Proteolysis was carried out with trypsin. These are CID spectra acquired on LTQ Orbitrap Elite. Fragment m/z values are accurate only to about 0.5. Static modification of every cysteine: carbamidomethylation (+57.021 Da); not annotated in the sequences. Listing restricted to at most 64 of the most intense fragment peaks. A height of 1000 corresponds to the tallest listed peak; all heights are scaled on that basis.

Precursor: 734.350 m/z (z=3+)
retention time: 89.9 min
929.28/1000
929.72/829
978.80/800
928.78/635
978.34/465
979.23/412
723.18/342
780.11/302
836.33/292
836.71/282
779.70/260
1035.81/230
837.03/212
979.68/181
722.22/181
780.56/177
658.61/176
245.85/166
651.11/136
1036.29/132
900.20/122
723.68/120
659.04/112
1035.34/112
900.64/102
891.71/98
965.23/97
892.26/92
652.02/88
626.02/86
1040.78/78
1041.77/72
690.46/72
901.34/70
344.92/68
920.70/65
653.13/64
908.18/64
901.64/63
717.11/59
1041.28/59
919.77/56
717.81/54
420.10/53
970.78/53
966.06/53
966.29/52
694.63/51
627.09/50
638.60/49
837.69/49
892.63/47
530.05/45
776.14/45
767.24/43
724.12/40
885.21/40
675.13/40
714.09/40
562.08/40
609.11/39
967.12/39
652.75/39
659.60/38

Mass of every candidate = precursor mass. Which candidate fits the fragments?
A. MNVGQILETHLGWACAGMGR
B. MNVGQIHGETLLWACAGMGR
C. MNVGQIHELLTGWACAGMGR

A = MNVGQILETHLGWACAGMGR. Counting the matched b and y ions gives 21 for A, 19 for B and 18 for C.

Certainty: 99%
Matched peaks: 245.85 [b2] | 420.10 [y4] | 530.05 [b5] | 562.08 [b10++] | 651.11 [y6] | 658.61 [y12++] | 722.22 [y7] | 723.18 [y13++] | 780.11 [y14++] | 836.33 [y15++] | 885.21 [b8] | 900.20 [y16++] | 908.18 [y8] | 929.28 [y17++] | 965.23 [y9] | 966.06 [y9 13C] | 978.80 [y18++] | 1035.81 [y19++]